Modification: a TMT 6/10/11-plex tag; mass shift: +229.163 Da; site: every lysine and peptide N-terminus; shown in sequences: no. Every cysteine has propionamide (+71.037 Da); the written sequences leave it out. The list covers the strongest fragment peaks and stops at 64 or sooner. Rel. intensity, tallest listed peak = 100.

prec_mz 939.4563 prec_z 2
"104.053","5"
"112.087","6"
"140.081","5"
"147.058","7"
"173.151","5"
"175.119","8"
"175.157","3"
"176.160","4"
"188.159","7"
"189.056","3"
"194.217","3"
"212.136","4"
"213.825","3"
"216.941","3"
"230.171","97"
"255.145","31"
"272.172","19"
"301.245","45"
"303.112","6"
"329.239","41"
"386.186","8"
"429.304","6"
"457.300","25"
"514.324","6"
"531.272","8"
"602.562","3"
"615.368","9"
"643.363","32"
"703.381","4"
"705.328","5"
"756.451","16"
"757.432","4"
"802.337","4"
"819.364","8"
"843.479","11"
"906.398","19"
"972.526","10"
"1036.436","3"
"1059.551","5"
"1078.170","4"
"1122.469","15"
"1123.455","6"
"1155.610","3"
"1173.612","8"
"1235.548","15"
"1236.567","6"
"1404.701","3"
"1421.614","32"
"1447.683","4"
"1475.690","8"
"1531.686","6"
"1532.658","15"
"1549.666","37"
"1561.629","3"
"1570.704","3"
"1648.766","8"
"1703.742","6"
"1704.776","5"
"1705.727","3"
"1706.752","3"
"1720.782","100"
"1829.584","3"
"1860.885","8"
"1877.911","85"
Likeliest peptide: VQGELSESNCGAMPR
P(correct): 99%
Not ruled out: none
PTMs: only the fixed ones
Formula: C73[13C]4H129N22[15N]O27S2
Theoretical neutral mass: 1876.8974 Da
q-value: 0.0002
From protein: Contactin-associated protein 1 (Cntnap1, O54991)
Position in protein: 1242-1256
Organism: Mus musculus
Fragment annotation:
| m/z | ion |
|---|---|
| 104.053 | immonium M |
| 112.087 | immonium R-NH3 |
| 175.119 | y1 |
| 230.171 | cleaved tag |
| 255.145 | y2-NH3 |
| 272.172 | y2 |
| 301.245 | a1 |
| 303.112 | CGA internal |
| 329.239 | b1 |
| 386.186 | y3-NH3 |
| 429.304 | a2 |
| 457.300 | b2 |
| 514.324 | b3 |
| 531.272 | y5 |
| 615.368 | a4 |
| 643.363 | b4 |
| 705.328 | y6 |
| 756.451 | b5 |
| 802.337 | y7-NH3 |
| 819.364 | y7 |
| 843.479 | b6 |
| 906.398 | y8 |
| 972.526 | b7 |
| 1059.551 | b8 |
| 1122.469 | y10 |
| 1173.612 | b9 |
| 1235.548 | y11 |
| 1421.614 | y13 |
| 1475.690 | b12 |
| 1531.686 | y14-H2O |
| 1532.658 | y14-NH3 |
| 1549.666 | y14 |
| 1877.911 | precursor |

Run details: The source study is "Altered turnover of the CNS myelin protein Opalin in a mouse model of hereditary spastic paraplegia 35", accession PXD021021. Sample source (organism): Mus musculus. Digestion enzyme: trypsin. The instrument used was LTQ Orbitrap Velos. The software merged each recognised isotope cluster into one peak at charge 1.